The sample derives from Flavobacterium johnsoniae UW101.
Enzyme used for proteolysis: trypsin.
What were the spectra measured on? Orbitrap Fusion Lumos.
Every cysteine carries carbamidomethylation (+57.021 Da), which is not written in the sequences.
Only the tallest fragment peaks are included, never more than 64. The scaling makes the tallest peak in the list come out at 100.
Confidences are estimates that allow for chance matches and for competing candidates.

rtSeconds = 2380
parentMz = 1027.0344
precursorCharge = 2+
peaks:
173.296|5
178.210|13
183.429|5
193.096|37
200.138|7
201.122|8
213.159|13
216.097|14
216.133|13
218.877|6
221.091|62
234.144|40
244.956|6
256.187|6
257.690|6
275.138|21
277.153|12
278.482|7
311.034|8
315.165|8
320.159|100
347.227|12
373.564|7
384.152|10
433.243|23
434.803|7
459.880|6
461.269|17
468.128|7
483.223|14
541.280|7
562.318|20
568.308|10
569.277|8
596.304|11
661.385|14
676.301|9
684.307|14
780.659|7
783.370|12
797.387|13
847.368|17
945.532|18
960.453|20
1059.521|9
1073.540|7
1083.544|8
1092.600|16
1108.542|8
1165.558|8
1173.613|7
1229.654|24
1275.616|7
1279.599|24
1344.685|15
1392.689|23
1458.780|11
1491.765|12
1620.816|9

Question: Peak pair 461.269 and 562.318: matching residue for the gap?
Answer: The match is threonine (T): gap 101.049, residue mass 101.048.

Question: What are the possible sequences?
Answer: GYVIYIDHFGNIVTNISK
Certainty: confident, 99%

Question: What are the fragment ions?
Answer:
193.096  a2
201.122  internal-VT
213.159  internal-VI
216.097  internal-TN
216.133  y2-H2O
221.091  b2
234.144  y2
277.153  internal-IY
315.165  internal-VTN
320.159  b3
347.227  y3
433.243  b4
461.269  y4
562.318  y5
568.308  a5
596.304  b5
661.385  y6
945.532  y9
1092.600  y10
1108.542  b9
1165.558  b10
1229.654  y11
1279.599  b11
1344.685  y12
1392.689  b12
1491.765  b13

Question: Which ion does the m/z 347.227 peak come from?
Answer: The ion at m/z 347.227 is y3, corresponding to the last 3 residues (ISK), charge 1+.

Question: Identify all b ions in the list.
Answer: b2, b3, b4, b5, b9, b10, b11, b12 and b13.

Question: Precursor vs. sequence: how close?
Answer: The error is -6.7 ppm relative to the theoretical m/z of 1027.0413.